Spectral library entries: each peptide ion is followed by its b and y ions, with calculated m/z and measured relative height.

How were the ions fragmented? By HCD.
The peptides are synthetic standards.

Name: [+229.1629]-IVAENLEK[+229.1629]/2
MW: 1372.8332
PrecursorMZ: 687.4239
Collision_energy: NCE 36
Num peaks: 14
343.254 100 b1
376.276 55 y1
442.323 60 b2
505.318 28 y2
513.360 32 b3
618.402 18 y3
642.402 33 b4
732.445 35 y4
756.445 31 b5
861.488 21 y5
869.529 18 b6
932.525 48 y6
998.572 19 b7
1031.593 57 y7

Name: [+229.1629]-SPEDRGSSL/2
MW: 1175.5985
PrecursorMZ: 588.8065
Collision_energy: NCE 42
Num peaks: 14
132.102 17 y1
219.134 34 y2
317.202 100 b1
407.716 31 b5++
430.709 6 y8++
436.227 9 b6++
479.743 9 b7++
519.289 77 y5
523.259 31 b8++
543.298 60 b3
634.315 49 y6
658.325 77 b4
763.358 9 y7
860.411 66 y8

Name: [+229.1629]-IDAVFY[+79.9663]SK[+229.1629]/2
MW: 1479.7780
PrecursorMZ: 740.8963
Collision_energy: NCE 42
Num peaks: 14
343.254 26 b1
376.276 33 y1
458.281 100 b2
463.308 29 y2
529.318 55 b3
628.387 40 b4
706.337 12 y3
775.455 18 b5
853.406 19 y4
952.474 5 y5
1018.485 5 b6
1023.511 9 y6
1105.517 1 b7
1138.538 5 y7

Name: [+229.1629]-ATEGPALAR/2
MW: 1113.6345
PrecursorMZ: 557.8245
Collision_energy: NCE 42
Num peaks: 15
175.119 100 y1
246.156 12 y2
301.207 29 b1
359.240 5 y3
402.255 19 b2
430.277 2 y4
527.330 11 y5
531.298 28 b3
584.352 67 y6
588.319 85 b4
685.372 8 b5
713.394 10 y7
756.409 81 b6
814.442 19 y8
869.493 19 b7

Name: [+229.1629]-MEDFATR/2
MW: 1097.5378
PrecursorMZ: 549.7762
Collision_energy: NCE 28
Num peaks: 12
175.119 44 y1
276.167 3 y2
347.204 3 y3
361.211 7 b1
490.253 9 b2
494.272 100 y4
605.280 81 b3
609.299 7 y5
738.342 4 y6
752.349 9 b4
823.386 15 b5
924.433 10 b6

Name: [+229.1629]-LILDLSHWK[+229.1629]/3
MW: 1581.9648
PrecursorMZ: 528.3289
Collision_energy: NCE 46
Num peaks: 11
343.254 48 b1
350.211 8 y3++
376.276 56 y1
456.338 44 b2
562.355 71 y2
569.422 18 b3
684.449 100 b4
699.414 6 y3
786.446 3 y4
797.533 12 b5
884.565 7 b6

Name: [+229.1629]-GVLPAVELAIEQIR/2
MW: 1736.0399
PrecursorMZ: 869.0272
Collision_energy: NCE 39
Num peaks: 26
175.119 22 y1
287.192 36 b1
288.203 5 y2
386.260 100 b2
416.262 18 y3
499.344 68 b3
545.304 5 y4
596.397 2 b4
658.388 3 y5
667.434 16 b5
729.425 6 y6
766.502 10 b6
842.509 16 y7
895.545 21 b7
971.552 9 y8
1008.629 5 b8
1070.620 6 y9
1079.666 9 b9
1141.658 7 y10
1192.750 3 b10
1238.710 70 y11
1321.793 3 b11
1351.794 15 y12
1449.851 1 b12
1450.863 3 y13
1562.936 2 b13

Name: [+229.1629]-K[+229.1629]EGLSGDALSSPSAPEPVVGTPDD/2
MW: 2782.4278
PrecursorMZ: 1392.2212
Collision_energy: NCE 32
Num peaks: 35
249.072 4 y2
346.124 100 y3
447.172 18 y4
504.194 3 y5
587.428 12 b1
603.262 20 y6
716.471 17 b2
773.492 3 b3
799.383 74 y8
800.951 2 b12++
844.467 25 b13++
879.986 78 b14++
886.576 14 b4
928.512 7 b15++
973.608 9 b5
993.033 100 b16++
1025.479 45 y10
1030.630 3 b6
1041.560 18 b17++
1091.094 57 b18++
1096.516 9 y11
1140.628 53 b19++
1145.657 56 b7
1169.139 18 b20++
1216.694 15 b8
1219.663 31 b21++
1280.600 18 y13
1325.702 4 b23++
1329.778 28 b9
1367.633 3 y14
1416.810 20 b10
1503.842 38 b11
1687.927 8 b13
1758.964 23 b14
1985.059 5 b16